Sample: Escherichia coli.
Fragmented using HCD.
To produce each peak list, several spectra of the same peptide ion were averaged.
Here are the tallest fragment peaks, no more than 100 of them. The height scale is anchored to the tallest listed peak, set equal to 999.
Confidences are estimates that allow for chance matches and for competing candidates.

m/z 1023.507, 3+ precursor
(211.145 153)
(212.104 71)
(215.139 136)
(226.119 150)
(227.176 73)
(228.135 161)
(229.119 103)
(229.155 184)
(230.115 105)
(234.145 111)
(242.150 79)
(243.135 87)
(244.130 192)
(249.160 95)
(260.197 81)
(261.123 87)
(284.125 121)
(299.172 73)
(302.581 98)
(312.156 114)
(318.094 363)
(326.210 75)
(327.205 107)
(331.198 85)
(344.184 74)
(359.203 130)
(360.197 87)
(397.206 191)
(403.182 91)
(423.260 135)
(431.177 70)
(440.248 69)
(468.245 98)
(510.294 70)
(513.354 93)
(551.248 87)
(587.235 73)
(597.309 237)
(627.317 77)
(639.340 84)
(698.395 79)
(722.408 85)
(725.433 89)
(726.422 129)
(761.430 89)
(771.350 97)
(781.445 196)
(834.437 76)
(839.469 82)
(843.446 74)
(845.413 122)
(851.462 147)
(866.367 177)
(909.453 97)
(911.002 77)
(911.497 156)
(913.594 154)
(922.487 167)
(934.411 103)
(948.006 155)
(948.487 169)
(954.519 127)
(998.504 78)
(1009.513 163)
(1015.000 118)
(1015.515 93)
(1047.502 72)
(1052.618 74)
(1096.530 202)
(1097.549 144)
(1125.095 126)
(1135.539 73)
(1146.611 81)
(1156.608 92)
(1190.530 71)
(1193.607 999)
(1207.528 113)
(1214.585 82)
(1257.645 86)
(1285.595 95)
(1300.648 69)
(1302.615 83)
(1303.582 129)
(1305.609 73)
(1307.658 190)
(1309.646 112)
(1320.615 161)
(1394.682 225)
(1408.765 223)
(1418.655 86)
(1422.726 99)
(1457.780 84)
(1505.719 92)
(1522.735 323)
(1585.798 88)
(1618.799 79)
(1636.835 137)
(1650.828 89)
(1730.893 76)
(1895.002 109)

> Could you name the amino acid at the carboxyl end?
Lysine, written K.

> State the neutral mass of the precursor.
Computed: 3067.499 Da. Method: (m/z − 1.00728) × 3.

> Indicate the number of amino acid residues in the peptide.
Its length is 30 residues.

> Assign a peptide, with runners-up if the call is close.
1) SDDLNSGSLNFGLLLGASNPSSAEDALYLK (confidence 0.99)

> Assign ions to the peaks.
260.197 -> y_2, 423.260 -> y_3, 722.408 -> y_6, 851.462 -> y_7, 922.487 -> y_8, 1009.513 -> y_9, 1193.607 -> y_11, 597.309 -> y_11(2+), 1307.658 -> y_12, 1394.682 -> y_13, 1522.735 -> y_15, 318.094 -> b_3, 431.177 -> b_4, 1207.528 -> b_12, 1320.615 -> b_13, 834.437 -> y_7-NH3, 1505.719 -> y_15-NH3, 1618.799 -> y_16-NH3, 1730.893 -> y_17-H2O, 1302.615 -> b_13-H2O, 1303.582 -> b_13-NH3, 1585.798 -> b_16-H2O, 403.182 -> a_4, 242.150 -> int(LGA), 587.235 -> int(PSSAED)